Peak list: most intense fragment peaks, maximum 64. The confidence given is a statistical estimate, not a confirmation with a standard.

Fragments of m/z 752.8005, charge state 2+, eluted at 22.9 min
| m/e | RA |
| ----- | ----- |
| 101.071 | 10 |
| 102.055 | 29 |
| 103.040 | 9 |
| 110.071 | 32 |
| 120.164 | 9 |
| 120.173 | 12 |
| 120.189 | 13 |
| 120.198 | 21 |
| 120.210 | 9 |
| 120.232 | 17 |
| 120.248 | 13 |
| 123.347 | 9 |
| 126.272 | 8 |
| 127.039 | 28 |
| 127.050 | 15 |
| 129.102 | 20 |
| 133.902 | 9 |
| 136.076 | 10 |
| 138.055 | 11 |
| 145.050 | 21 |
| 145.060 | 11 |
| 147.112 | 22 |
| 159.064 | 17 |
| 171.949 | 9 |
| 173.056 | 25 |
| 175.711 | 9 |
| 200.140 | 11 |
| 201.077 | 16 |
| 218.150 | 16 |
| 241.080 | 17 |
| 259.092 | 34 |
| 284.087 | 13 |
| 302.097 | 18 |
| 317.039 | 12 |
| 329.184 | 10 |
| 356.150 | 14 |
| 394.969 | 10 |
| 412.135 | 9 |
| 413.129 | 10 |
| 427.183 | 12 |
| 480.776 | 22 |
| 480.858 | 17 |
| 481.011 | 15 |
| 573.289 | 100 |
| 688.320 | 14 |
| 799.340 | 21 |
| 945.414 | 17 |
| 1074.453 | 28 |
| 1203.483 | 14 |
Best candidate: GDEEEEQDPEEAK
Reliability: confident, 99%
Modifications: none | Elemental formula: C59H89N15O31 | Protein's organism: Drosophila melanogaster | Precursor neutral mass: 1503.586 Da
Assignments: 147.112 y1+; 218.150 y2+; 573.289 y5+; 688.320 y6+; 945.414 y8+; 1074.453 y9+; 173.056 b2+; 302.097 b3+; 129.102 y1-H2O+; 200.140 y2-H2O+; 329.184 y3-H2O+; 799.340 y7-NH3+; 284.087 b3-H2O+; 413.129 b4-H2O+; 145.060 a2+; 427.183 PEEA internal; 101.071 imm. Q; 102.055 imm. E

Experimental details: The sample was prepared from Drosophila melanogaster. For digestion, trypsin was used. Instrument: Q Exactive, HCD.